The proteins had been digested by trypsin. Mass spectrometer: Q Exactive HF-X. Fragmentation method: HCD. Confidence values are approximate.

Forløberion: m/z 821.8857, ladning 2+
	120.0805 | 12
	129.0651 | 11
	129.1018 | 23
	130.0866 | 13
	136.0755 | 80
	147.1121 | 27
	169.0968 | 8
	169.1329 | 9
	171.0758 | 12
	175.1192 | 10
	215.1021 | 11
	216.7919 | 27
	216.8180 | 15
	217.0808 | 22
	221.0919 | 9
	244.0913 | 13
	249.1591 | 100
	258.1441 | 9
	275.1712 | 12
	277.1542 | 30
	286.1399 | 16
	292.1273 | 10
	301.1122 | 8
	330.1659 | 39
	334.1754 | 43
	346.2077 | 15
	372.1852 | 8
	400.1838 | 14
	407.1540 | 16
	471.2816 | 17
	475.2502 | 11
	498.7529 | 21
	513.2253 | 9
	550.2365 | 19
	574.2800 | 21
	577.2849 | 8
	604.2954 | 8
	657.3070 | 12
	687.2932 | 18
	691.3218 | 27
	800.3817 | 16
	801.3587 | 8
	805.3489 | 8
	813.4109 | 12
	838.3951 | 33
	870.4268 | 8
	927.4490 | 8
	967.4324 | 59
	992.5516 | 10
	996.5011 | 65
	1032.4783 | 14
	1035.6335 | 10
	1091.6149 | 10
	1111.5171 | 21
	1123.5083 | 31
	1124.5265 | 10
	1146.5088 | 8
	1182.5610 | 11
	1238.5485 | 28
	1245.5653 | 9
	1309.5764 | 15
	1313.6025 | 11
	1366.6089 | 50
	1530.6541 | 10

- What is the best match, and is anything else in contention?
  IYGADGVEFSEEAQK
Confidence in the match: high, 99%

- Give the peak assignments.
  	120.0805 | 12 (imm. F)
	129.0651 | 11 (internal GA)
	129.1018 | 23 (y1-H2O)
	130.0866 | 13 (y1-NH3)
	136.0755 | 80 (imm. Y)
	147.1121 | 27 (y1)
	169.0968 | 8 (?)
	169.1329 | 9 (?)
	171.0758 | 12 (?)
	175.1192 | 10 (?)
	215.1021 | 11 (?)
	216.7919 | 27 (?)
	216.8180 | 15 (?)
	217.0808 | 22 (internal SE)
	221.0919 | 9 (internal YG)
	244.0913 | 13 (internal GAD)
	249.1591 | 100 (a2)
	258.1441 | 9 (y2-NH3)
	275.1712 | 12 (y2)
	277.1542 | 30 (b2)
	286.1399 | 16 (internal GVE)
	292.1273 | 10 (internal YGA)
	301.1122 | 8 (internal GADG)
	330.1659 | 39 (?)
	334.1754 | 43 (b3)
	346.2077 | 15 (y3)
	372.1852 | 8 (?)
	400.1838 | 14 (?)
	407.1540 | 16 (internal YGAD)
	471.2816 | 17 (?)
	475.2502 | 11 (y4)
	498.7529 | 21 (?)
	513.2253 | 9 (?)
	550.2365 | 19 (?)
	574.2800 | 21 (?)
	577.2849 | 8 (?)
	604.2954 | 8 (y5)
	657.3070 | 12 (?)
	687.2932 | 18 (?)
	691.3218 | 27 (y6)
	800.3817 | 16 (?)
	801.3587 | 8 (?)
	805.3489 | 8 (?)
	813.4109 | 12 (?)
	838.3951 | 33 (y7)
	870.4268 | 8 (?)
	927.4490 | 8 (?)
	967.4324 | 59 (y8)
	992.5516 | 10 (?)
	996.5011 | 65 (?)
	1032.4783 | 14 (?)
	1035.6335 | 10 (?)
	1091.6149 | 10 (?)
	1111.5171 | 21 (?)
	1123.5083 | 31 (?)
	1124.5265 | 10 (?)
	1146.5088 | 8 (?)
	1182.5610 | 11 (?)
	1238.5485 | 28 (y11)
	1245.5653 | 9 (?)
	1309.5764 | 15 (y12)
	1313.6025 | 11 (?)
	1366.6089 | 50 (y13)
	1530.6541 | 10 (?)

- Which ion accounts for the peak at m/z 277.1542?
  The annotation at m/z 277.1542 is b2, which stands for the first 2 residues (IY), charge 1+.

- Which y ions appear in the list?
  y1, y2, y3, y4, y5, y6, y7, y8, y11, y12 and y13.

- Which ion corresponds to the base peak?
  The ion at m/z 249.1591 is a2, corresponding to the first 2 residues (IY), charge 1+, minus CO.

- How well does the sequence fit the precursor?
  Theory gives m/z 821.8834; the error is then +2.8 ppm.